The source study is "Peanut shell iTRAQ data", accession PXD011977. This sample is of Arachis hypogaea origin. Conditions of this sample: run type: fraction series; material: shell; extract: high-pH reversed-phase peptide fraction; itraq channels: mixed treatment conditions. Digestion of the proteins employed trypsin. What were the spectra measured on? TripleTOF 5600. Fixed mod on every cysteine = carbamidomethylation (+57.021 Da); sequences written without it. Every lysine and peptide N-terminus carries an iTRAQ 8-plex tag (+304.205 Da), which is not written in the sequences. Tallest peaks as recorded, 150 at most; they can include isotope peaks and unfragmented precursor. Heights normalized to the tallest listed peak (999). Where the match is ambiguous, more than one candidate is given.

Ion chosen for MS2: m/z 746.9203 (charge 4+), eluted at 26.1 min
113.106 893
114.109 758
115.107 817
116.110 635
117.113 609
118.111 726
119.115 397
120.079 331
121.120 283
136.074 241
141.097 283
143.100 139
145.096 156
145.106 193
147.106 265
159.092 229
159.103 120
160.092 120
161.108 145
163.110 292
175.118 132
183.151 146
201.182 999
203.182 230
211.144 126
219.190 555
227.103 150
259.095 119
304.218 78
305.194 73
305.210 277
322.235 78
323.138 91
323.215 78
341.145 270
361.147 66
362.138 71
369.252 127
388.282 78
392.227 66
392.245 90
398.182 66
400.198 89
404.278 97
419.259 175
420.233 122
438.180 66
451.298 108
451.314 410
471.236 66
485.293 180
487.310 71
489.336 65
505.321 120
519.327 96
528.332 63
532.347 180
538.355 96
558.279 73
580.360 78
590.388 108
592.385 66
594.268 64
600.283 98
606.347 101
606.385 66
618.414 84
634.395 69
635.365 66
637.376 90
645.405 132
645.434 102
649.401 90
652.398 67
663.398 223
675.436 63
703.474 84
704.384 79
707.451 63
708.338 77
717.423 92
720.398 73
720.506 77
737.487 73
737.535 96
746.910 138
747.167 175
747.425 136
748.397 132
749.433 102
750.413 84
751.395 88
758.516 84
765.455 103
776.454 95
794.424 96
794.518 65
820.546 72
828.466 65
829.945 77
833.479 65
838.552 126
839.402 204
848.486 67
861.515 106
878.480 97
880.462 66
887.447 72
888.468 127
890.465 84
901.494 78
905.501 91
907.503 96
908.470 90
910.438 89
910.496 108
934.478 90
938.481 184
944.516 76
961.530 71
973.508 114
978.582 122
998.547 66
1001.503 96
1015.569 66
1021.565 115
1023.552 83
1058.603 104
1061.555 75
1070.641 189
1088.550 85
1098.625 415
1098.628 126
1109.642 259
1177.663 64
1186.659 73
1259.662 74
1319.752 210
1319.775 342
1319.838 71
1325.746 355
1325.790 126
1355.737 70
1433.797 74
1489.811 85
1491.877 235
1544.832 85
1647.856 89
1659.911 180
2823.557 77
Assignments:
mz,ion
451.314,y1 +K
304.218,y2++ +R
720.506,y3 +L
978.582,y5 +EE
1109.642,y6 +M
1319.775,y8 +PI
1433.797,y9 +N
717.423,y9++
1659.911,y11 +PE
838.552,b2 +KT
1098.628,b4 +ME
1325.790,b6 +IN
663.398,b6++
776.454,b8++ +PE
590.388,y2-NH3
703.474,y3-NH3
1544.832,y10-H2O
878.480,y12-H2O++
820.546,b2-H2O
113.106,reporter
114.109,reporter
115.107,reporter
116.110,reporter
117.113,reporter
118.111,reporter
119.115,reporter
121.120,reporter
What it could be:
1) KTMEINPENPIMEELRK, firm
Formula: C109[13C]21H222N33[15N]3O38S2 | Mass error: -2.7 ppm | Share of listed intensity explained: 33% | Backbone bonds with an ion: 10 of 16 | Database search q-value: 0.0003 | Observed mass: 2983.652 Da | Order not fixed by the main ion series: K1-T2, M3-E4, I5-N6, P7-E8, P10-I11